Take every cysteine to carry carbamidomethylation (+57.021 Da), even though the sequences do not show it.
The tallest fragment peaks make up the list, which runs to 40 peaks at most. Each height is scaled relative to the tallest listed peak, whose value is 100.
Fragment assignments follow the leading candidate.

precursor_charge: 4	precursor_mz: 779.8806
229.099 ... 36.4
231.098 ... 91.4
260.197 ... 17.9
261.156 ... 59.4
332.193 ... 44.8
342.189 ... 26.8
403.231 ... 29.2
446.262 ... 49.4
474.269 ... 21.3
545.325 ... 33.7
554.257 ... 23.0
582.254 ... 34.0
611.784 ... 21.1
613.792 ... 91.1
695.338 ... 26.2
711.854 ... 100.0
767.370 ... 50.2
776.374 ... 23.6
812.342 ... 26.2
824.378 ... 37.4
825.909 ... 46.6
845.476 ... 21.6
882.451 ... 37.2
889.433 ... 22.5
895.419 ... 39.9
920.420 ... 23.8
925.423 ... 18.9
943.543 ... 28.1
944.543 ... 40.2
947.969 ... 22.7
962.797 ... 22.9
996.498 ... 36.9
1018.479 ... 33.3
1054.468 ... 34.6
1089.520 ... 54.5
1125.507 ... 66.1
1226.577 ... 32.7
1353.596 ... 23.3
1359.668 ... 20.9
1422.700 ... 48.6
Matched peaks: 229.099 is int. PM, 231.098 is b2, 261.156 is y3, 332.193 is y4, 403.231 is y5, 474.269 is y6, 554.257 is b10-H2O^2, 611.784 is b11^2, 613.792 is y13^2, 711.854 is y15^2, 767.370 is y16-H2O^2, 776.374 is y16^2, 812.342 is b7, 824.378 is b22^3, 825.909 is y17^2, 882.451 is y18^2, 889.433 is y10, 925.423 is b8, 947.969 is y19^2, 962.797 is y28^3, 996.498 is y20^2, 1018.479 is y11, 1054.468 is b9, 1089.520 is y12, 1125.507 is b10, 1226.577 is y13, 1353.596 is b12, 1422.700 is y15
Likeliest peptide: TESVEEHIEAPMIVEPVHAENETAAAAGGK [almost certain, 99%]
Mods: none
Calculated monoisotopic mass: 3115.4768 Da
Precursor error: +5.3 ppm
Explained intensity: 76%
Backbone bonds with an ion: 19 of 29
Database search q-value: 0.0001
Residues whose order the peaks leave open: T1-E2, S3-H7, P16-V17, N21-E22, T23-A24, G28-K30

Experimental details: The study covers Caenorhabditis elegans and Homo sapiens. Peptides were generated by digestion with trypsin. Spectra were acquired by HCD fragmentation; the instrument was Q Exactive HF.